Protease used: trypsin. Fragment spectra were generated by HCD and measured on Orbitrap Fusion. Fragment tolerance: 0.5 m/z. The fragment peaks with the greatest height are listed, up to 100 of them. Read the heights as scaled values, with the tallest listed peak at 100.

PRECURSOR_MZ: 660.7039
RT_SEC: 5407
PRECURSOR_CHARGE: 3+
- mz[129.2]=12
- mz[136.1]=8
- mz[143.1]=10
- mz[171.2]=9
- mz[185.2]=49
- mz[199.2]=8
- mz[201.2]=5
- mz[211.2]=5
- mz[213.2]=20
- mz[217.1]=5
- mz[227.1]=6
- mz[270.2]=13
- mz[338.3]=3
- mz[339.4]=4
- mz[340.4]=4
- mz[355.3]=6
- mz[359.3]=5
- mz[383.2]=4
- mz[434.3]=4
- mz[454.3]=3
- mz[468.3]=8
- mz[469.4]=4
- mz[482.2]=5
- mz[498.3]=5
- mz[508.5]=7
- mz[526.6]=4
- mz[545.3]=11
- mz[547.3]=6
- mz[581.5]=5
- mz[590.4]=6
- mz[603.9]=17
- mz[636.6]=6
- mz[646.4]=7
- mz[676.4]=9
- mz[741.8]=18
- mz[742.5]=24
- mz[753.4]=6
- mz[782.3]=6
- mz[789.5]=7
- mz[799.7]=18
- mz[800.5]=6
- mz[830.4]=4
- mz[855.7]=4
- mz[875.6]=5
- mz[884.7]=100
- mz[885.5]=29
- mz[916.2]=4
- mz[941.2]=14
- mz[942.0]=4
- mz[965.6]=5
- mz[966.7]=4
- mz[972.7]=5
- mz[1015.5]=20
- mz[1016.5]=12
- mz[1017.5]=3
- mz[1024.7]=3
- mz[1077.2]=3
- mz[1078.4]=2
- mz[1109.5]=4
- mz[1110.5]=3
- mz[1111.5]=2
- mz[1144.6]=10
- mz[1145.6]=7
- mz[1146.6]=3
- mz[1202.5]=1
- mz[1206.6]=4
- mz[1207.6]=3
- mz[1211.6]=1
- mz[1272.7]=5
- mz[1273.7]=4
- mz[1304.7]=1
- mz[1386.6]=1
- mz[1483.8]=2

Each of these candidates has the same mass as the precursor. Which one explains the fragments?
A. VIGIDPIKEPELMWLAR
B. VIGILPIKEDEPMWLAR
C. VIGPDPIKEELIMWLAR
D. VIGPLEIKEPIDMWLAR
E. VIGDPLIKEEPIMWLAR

A

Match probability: 99%
Annotation: 359.3: y3 | 545.3: y4 | 676.4: y5 | 789.5: y6 | 1015.5: y8 | 508.5: y8^2 | 1144.6: y9 | 1272.7: y10 | 741.8: y12^2 | 799.7: y13^2 | 884.7: y15^2 | 941.2: y16^2 | 213.2: b2 | 270.2: b3 | 383.2: b4 | 498.3: b5 | 965.6: b9 | 1304.7: b12 | 875.6: y15-H2O^2 | 185.2: a2 | 966.7: b9 isotope | 1016.5: y8 isotope | 1145.6: y9 isotope | 1273.7: y10 isotope